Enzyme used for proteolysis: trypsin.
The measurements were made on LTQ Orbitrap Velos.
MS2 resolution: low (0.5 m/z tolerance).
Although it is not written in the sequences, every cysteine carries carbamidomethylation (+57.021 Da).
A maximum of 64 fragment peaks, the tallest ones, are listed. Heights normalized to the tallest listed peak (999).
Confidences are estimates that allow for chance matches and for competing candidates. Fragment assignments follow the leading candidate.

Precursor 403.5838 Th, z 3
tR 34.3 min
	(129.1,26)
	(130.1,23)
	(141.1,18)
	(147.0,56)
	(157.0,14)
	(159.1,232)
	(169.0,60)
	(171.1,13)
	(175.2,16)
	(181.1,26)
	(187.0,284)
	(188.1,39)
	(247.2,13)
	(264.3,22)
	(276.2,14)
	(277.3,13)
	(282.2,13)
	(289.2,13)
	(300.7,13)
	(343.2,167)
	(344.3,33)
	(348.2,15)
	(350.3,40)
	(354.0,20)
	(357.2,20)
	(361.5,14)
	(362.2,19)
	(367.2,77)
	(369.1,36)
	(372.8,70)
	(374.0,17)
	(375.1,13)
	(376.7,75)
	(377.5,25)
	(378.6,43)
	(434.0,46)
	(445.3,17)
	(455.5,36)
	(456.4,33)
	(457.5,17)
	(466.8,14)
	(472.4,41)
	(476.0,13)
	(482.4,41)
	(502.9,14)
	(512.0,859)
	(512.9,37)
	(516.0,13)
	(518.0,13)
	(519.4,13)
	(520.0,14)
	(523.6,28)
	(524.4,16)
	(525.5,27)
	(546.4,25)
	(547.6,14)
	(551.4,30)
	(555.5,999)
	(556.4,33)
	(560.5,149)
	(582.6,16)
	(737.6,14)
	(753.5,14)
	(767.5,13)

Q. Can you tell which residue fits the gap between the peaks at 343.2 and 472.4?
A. The separation is 129.2, consistent with glutamate (E) at residue mass 129.0.

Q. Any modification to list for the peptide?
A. No.

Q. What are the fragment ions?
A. y1-H2O 129.1, y1 147.0, a2 159.1, b2-H2O 169.0, b2 187.0, y3 343.2, b8++ 434.0, y8++ 455.5, y4 472.4, b9++ 482.4, y9++ 512.0, y10++ 555.5

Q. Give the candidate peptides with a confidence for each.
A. VSIRPALEPVK (99%)